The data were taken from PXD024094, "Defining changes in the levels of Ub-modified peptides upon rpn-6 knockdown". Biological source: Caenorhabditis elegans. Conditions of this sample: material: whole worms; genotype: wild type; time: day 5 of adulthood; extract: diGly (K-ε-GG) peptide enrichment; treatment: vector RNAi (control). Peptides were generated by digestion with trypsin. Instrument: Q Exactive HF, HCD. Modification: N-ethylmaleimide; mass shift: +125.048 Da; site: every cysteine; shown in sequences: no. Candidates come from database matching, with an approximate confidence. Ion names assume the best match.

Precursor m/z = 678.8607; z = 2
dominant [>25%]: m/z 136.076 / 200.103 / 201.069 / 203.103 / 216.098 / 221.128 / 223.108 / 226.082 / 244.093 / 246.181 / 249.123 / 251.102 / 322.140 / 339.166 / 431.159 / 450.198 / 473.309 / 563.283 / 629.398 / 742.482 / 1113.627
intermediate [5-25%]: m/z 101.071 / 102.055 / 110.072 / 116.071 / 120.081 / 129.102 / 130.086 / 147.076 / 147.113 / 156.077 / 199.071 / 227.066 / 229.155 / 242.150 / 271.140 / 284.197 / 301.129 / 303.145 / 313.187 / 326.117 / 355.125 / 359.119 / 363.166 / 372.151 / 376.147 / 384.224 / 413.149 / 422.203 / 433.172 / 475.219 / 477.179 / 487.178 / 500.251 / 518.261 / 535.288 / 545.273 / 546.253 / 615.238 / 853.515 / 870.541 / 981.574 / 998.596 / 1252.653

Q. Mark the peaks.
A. y6 629.398, b2 244.093, a2 216.098, y7 742.482, y10 1113.627, b2-H2O 226.082, y4 473.309, y2 246.181, y8 870.541, y1 147.113, b3 359.119, Imm-Q 101.071, y1-H2O 129.102, y2-NH3 229.155, internal-IGVN 384.224, Imm-E 102.055, y8-NH3 853.515, b5 615.238, y9 998.596, b4 487.178, y9-NH3 981.574, internal-GVN 271.140, b2-NH3 227.066, y1-NH3 130.086, internal-DQQ 372.151

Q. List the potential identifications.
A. NEDQQIGVNIVK (confidence 99%)

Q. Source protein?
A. Chaperonin homolog Hsp-60, mitochondrial (hsp-60, P50140), residues 449 to 460.

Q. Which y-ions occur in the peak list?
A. y1, y2, y4, y6, y7, y8, y9 and y10.

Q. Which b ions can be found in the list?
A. b2, b3, b4 and b5.